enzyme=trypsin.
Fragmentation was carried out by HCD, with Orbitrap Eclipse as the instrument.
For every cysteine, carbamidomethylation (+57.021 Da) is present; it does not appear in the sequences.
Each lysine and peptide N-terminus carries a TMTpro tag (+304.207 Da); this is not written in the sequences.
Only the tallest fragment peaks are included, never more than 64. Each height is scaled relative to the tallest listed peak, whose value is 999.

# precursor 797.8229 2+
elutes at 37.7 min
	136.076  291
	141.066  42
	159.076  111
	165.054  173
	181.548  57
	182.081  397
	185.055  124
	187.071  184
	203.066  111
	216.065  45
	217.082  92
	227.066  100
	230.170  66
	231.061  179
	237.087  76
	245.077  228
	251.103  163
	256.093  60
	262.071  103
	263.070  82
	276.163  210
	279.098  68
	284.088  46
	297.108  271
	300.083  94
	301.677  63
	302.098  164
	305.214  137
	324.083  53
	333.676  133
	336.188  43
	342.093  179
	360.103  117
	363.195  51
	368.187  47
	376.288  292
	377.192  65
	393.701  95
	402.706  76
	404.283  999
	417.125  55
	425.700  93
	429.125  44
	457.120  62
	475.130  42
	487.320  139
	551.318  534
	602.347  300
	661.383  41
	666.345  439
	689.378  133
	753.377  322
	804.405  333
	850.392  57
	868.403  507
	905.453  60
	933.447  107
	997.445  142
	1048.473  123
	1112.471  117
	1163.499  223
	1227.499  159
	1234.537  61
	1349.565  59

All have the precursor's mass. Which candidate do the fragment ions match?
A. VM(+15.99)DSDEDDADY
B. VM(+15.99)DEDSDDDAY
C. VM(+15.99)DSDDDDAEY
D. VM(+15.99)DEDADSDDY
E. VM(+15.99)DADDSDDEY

A, that is, VM(+15.99)DSDEDDADY. b and y ion matches: 10 for A, 7 for B, 6 for C, 5 for D and 4 for E.

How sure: 0.99
Peak labels:
y1 182.081
y2 297.108
b1 404.283
b2 551.318
b3 666.345
b4 753.377
b5 868.403
b6 997.445
b7 1112.471
b8 1227.499
y2-H2O 279.098
b2-CH4SO 487.320
b3-CH4SO 602.347
b4-CH4SO 689.378
b5-CH4SO 804.405
b5-H2O 850.392
b6-CH4SO 933.447
b7-CH4SO 1048.473
b8-CH4SO 1163.499
b9-CH4SO 1234.537
b10-CH4SO 1349.565
a1 376.288
int(DA-CO) 159.076
int(DS-H2O) 185.055
int(DA) 187.071
int(DS) 203.066
int(DE-CO) 217.082
int(DE-H2O) 227.066
int(DD) 231.061
int(DE) 245.077
int(M(+15.99)D) 263.070
int(DDA) 302.098
int(DED-H2O) 342.093
int(DED) 360.103
int(DDAD) 417.125
int(DEDD) 475.130
immonium Y 136.076
cleaved tag 305.214